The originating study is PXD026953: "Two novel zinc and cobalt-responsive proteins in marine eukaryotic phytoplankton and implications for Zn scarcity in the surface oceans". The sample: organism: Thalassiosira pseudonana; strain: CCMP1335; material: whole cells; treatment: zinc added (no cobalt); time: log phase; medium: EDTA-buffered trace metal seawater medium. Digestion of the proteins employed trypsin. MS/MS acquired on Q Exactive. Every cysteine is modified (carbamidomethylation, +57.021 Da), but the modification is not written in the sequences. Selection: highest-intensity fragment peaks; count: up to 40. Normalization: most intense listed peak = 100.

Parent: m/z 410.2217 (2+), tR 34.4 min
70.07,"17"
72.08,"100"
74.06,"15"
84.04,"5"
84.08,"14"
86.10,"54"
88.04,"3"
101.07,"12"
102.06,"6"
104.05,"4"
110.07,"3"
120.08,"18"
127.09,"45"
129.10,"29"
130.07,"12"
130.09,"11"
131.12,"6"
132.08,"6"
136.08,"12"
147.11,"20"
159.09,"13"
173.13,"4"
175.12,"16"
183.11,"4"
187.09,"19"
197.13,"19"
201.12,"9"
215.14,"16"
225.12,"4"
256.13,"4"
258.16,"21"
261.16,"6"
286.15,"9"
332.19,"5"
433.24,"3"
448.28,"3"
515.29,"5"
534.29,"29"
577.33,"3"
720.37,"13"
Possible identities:
#1 VWTTANK - very high
Formula: C37H58N10O11
Calculated mass: 818.4287 Da
Mass error: +0.2 ppm
Share of listed intensity explained: 48%
Cleavages seen: 6 of 6
Protein: Translation factor tu domain 2 (THAPSDRAFT_269148, B8C469)
Position in protein: 251-257
Order not fixed by the main ion series: none
Annotation: imm. V at 72.08, y1-H2O at 129.10, y5 at 534.29, a2 at 258.16, y1 at 147.11, imm. T at 74.06, imm. K-NH3 at 84.08, imm. W at 159.09, y6 at 720.37, y1-NH3 at 130.09, b2 at 286.15, y2 at 261.16, y3 at 332.19, y4 at 433.24